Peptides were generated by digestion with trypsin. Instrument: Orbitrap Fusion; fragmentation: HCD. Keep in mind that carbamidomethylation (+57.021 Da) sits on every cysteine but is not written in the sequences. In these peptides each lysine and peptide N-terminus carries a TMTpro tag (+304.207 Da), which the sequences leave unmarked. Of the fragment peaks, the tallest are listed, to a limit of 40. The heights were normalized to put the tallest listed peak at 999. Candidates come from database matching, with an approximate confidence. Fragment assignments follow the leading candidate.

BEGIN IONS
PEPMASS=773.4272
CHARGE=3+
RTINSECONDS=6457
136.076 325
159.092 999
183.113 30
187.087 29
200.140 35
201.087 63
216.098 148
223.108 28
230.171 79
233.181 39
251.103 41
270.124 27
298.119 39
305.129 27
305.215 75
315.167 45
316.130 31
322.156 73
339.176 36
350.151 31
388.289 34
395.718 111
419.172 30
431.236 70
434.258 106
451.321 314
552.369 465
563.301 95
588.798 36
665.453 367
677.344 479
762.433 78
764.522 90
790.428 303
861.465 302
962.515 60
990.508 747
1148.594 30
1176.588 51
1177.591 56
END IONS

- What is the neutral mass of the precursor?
  2317.260 Da = 3 × (m/z − 1.00728).

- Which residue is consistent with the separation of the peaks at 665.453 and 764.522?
  It works out to 99.069, which fits valine (V) (residue mass 99.068).

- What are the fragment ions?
  m/z 136.076: immonium Y
m/z 159.092: immonium W
m/z 201.087: internal AE
m/z 216.098: internal SQ
m/z 223.108: internal YS-CO
m/z 251.103: internal YS
m/z 298.119: internal EW-H2O
m/z 305.215: tag ion
m/z 315.167: internal SQV
m/z 316.130: internal EW
m/z 322.156: internal WY-CO
m/z 350.151: internal WY
m/z 434.258: b1+
m/z 451.321: y1+
m/z 552.369: y2+
m/z 563.301: b2+
m/z 665.453: y3+
m/z 677.344: b3+
m/z 762.433: a4+
m/z 764.522: y4+
m/z 790.428: b4+
m/z 861.465: b5+
m/z 962.515: a6+
m/z 990.508: b6+
m/z 1148.594: a7+
m/z 1176.588: b7+
m/z 1177.591: b7+ isotope

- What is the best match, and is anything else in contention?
  EENLAEWYSQVITK (99%)

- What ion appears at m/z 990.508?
  That's b6+ at m/z 990.508, in other words the first 6 residues (EENLAE), charge 1+.